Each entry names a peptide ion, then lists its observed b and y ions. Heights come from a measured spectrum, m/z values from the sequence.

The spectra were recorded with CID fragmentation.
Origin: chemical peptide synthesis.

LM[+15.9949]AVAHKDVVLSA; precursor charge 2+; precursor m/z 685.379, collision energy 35
1193.671[4] (b11)
1109.631[5] (y11)
1080.587[19] (b10)
1038.594[3] (y10)
981.519[11] (b9)
939.526[11] (y9)
882.450[3] (b8)
868.489[9] (y8)
767.423[3] (b7)
731.430[4] (y7)
640.855[57] (b12²⁺)
639.328[9] (b6)
628.837[3] (y12²⁺)
603.335[2] (y6)
597.339[100] (b11²⁺)
555.319[6] (y11²⁺)
540.797[26] (b10²⁺)
519.801[1] (y10²⁺)
502.269[4] (b5)
491.263[4] (b9²⁺)
488.308[2] (y5)
470.267[2] (y9²⁺)
441.729[2] (b8²⁺)
434.748[1] (y8²⁺)
431.232[6] (b4)
389.239[2] (y4)
384.215[1] (b7²⁺)
366.219[1] (y7²⁺)
332.164[7] (b3)
320.168[1] (b6²⁺)
290.171[3] (y3)
261.127[4] (b2)

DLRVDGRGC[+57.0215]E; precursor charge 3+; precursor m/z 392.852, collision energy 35
792.331[1] (y7)
693.262[3] (y6)
656.336[4] (b6)
599.315[3] (b5)
578.235[7] (y5)
531.261[10] (y9²⁺)
521.214[2] (y4)
515.248[65] (b9²⁺)
484.288[8] (b4)
474.719[100] (y8²⁺)
435.233[6] (b8²⁺)
406.722[5] (b7²⁺)
396.669[2] (y7²⁺)
385.219[7] (b3)
365.113[25] (y3)
347.135[21] (y6²⁺)
328.672[23] (b6²⁺)
308.091[6] (y2)
300.161[12] (b5²⁺)
261.110[8] (y4²⁺)
242.648[3] (b4²⁺)
229.118[14] (b2)
193.113[2] (b3²⁺)
148.060[28] (y1)

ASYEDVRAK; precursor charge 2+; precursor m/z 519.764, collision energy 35
967.484[1] (y8)
892.416[7] (b8)
880.452[15] (y7)
821.379[6] (b7)
717.389[35] (y6)
665.278[1] (b6)
588.346[41] (y5)
566.209[8] (b5)
484.246[54] (y8²⁺)
473.319[40] (y4)
451.182[5] (b4)
446.712[1] (b8²⁺)
440.730[100] (y7²⁺)
411.193[1] (b7²⁺)
374.251[13] (y3)
359.198[2] (y6²⁺)
322.140[2] (b3)
294.677[1] (y5²⁺)
237.163[1] (y4²⁺)
218.150[3] (y2)
159.076[2] (b2)
147.113[1] (y1)

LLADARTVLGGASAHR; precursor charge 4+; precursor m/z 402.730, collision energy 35
1067.621[1] (b11)
840.494[1] (b8)
768.411[1] (y8)
741.425[1] (b7)
691.368[1] (y14²⁺)
655.327[2] (y7)
640.378[1] (b6)
613.349[1] (b13²⁺)
598.336[1] (y12²⁺)
598.306[1] (y6)
569.833[1] (b12²⁺)
541.284[1] (y5)
505.803[1] (b10²⁺)
498.943[13] (y15³⁺)
484.767[1] (y10²⁺)
478.600[1] (b15³⁺)
477.293[1] (b9²⁺)
470.247[3] (y4)
461.248[100] (y14³⁺)
437.569[3] (y13³⁺)
420.751[1] (b8²⁺)
413.239[3] (b4)
384.709[4] (y8²⁺)
383.215[2] (y3)
375.548[1] (y11³⁺)
371.216[1] (b7²⁺)
328.167[3] (y7²⁺)
323.514[1] (y10³⁺)
320.692[1] (b6²⁺)
312.178[1] (y2)
299.656[2] (y6²⁺)
298.213[1] (b3)
271.146[1] (y5²⁺)
235.627[2] (y4²⁺)
227.175[8] (b2)
219.114[1] (y7³⁺)
200.107[2] (y6³⁺)
192.111[1] (y3²⁺)
175.119[1] (y1)
157.421[1] (y4³⁺)
156.593[1] (y2²⁺)

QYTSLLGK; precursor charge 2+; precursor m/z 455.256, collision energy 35
781.445[4] (y7)
763.398[1] (b7)
706.377[3] (b6)
618.382[72] (y6)
593.293[1] (b5)
517.334[69] (y5)
480.209[1] (b4)
430.302[41] (y4)
393.177[5] (b3)
391.226[1] (y7²⁺)
317.218[100] (y3)
309.695[9] (y6²⁺)
292.129[16] (b2)
259.171[1] (y5²⁺)
215.655[1] (y4²⁺)
204.134[92] (y2)
147.113[6] (y1)

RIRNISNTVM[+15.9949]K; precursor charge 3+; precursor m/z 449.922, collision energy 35
1054.612[1] (b9)
955.543[1] (b8)
922.466[1] (y8)
808.423[1] (y7)
740.453[1] (b6)
695.339[2] (y6)
608.307[2] (y5)
601.327[52] (b10²⁺)
596.329[1] (y10²⁺)
540.336[1] (b4)
539.787[1] (y9²⁺)
527.809[100] (b9²⁺)
494.264[1] (y4)
478.275[35] (b8²⁺)
461.737[1] (y8²⁺)
427.751[6] (b7²⁺)
426.294[1] (b3)
393.217[2] (y3)
370.730[1] (b6²⁺)
348.173[1] (y6²⁺)
327.214[1] (b5²⁺)
304.657[3] (y5²⁺)
294.148[12] (y2)
270.672[4] (b4²⁺)
213.650[3] (b3²⁺)
197.112[1] (y3²⁺)
147.113[5] (y1)

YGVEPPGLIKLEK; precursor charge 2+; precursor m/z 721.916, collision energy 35
1296.720[4] (b12)
1279.762[1] (y12)
1222.741[1] (y11)
1167.677[2] (b11)
1123.672[7] (y10)
1054.593[1] (b10)
994.630[100] (y9)
926.498[4] (b9)
897.577[10] (y8)
813.414[2] (b8)
800.524[3] (y7)
743.503[1] (y6)
700.330[2] (b7)
648.864[1] (b12²⁺)
643.309[1] (b6)
640.385[4] (y12²⁺)
630.419[3] (y5)
611.874[2] (y11²⁺)
584.342[1] (b11²⁺)
562.340[3] (y10²⁺)
546.256[2] (b5)
517.334[3] (y4)
497.818[20] (y9²⁺)
449.292[18] (y8²⁺)
449.203[18] (b4)
389.239[2] (y3)
372.255[1] (y6²⁺)
320.160[7] (b3)
276.155[1] (y2)
221.092[4] (b2)

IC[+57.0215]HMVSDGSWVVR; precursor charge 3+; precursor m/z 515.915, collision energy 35
1272.615[1] (y11)
1272.550[1] (b11)
1173.482[1] (b10)
1004.516[1] (y9)
987.402[12] (b9)
905.448[19] (y8)
900.370[9] (b8)
843.349[11] (b7)
818.416[15] (y7)
728.322[9] (b6)
716.827[13] (y12²⁺)
703.389[27] (y6)
686.313[12] (b12²⁺)
646.367[19] (y5)
641.290[27] (b5)
636.811[12] (y11²⁺)
636.779[12] (b11²⁺)
587.244[33] (b10²⁺)
568.282[3] (y10²⁺)
559.335[81] (y4)
542.221[10] (b4)
502.762[10] (y9²⁺)
494.205[43] (b9²⁺)
453.227[18] (y8²⁺)
450.689[14] (b8²⁺)
422.178[40] (b7²⁺)
411.181[9] (b3)
409.711[6] (y7²⁺)
373.256[100] (y3)
364.665[7] (b6²⁺)
352.198[3] (y6²⁺)
323.687[7] (y5²⁺)
321.149[19] (b5²⁺)
280.171[25] (y4²⁺)
274.187[39] (y2)
274.122[39] (b2)
271.614[26] (b4²⁺)
206.094[1] (b3²⁺)
187.132[6] (y3²⁺)
175.119[12] (y1)

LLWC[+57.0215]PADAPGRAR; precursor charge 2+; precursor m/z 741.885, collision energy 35
1369.679[1] (y12)
1308.652[4] (b12)
1256.595[1] (y11)
1237.615[2] (b11)
1081.514[1] (b10)
1070.516[1] (y10)
1024.492[1] (b9)
927.439[2] (b8)
910.485[9] (y9)
856.402[23] (b7)
813.433[1] (y8)
685.343[4] (y12²⁺)
670.338[2] (b5)
628.801[32] (y11²⁺)
627.369[100] (y6)
619.311[8] (b11²⁺)
573.285[13] (b4)
556.331[7] (y5)
535.762[6] (y10²⁺)
459.279[1] (y4)
455.746[5] (y9²⁺)
413.255[4] (b3)
407.220[1] (y8²⁺)
402.257[1] (y3)
314.188[5] (y6²⁺)
246.156[2] (y2)
227.175[1] (b2)

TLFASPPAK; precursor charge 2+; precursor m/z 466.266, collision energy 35
830.477[1] (y8)
785.419[1] (b8)
717.393[49] (y7)
714.382[1] (b7)
617.329[1] (b6)
570.325[6] (y6)
520.277[65] (b5)
499.287[8] (y5)
433.245[5] (b4)
412.255[100] (y4)
362.207[4] (b3)
359.200[1] (y7²⁺)
315.203[1] (y3)
218.150[1] (y2)
215.139[14] (b2)
147.113[1] (y1)

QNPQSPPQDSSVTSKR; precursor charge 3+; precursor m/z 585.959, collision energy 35
1288.649[1] (y12)
1265.576[1] (b12)
1201.617[1] (y11)
1166.507[1] (b11)
1104.564[1] (y10)
1007.512[1] (y9)
992.443[1] (b9)
879.453[1] (y8)
877.416[1] (b8)
814.405[1] (y15²⁺)
791.379[1] (b15²⁺)
764.426[2] (y7)
757.384[100] (y14²⁺)
749.358[1] (b7)
708.857[3] (y13²⁺)
677.394[3] (y6)
652.305[1] (b6)
644.828[30] (y12²⁺)
601.312[71] (y11²⁺)
590.362[1] (y5)
555.252[3] (b5)
552.786[3] (y10²⁺)
504.259[1] (y9²⁺)
491.294[4] (y4)
468.220[1] (b4)
440.230[2] (y8²⁺)
390.246[1] (y3)
382.717[7] (y7²⁺)
340.162[1] (b3)
339.201[1] (y6²⁺)
303.214[1] (y2)
243.109[8] (b2)
195.627[1] (y3²⁺)
175.119[1] (y1)

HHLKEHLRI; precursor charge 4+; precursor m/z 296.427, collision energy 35
795.484[1] (y6)
667.389[1] (y5)
645.347[1] (b5)
538.346[2] (y4)
516.304[1] (b4)
454.787[18] (y7²⁺)
448.248[2] (b7²⁺)
401.287[67] (y3)
398.245[40] (y6²⁺)
391.706[31] (b6²⁺)
388.209[4] (b3)
351.202[18] (b8³⁺)
349.214[20] (y8³⁺)
334.198[5] (y5²⁺)
323.177[15] (b5²⁺)
303.527[15] (y7³⁺)
299.168[1] (b7³⁺)
288.203[63] (y2)
275.125[52] (b2)
269.677[13] (y4²⁺)
265.833[8] (y6³⁺)
261.473[100] (b6³⁺)
223.134[2] (y5³⁺)
215.787[1] (b5³⁺)
201.147[15] (y3²⁺)
194.608[3] (b3²⁺)
180.120[1] (y4³⁺)
144.605[1] (y2²⁺)
138.066[22] (b2²⁺)
132.102[3] (y1)
130.075[1] (b3³⁺)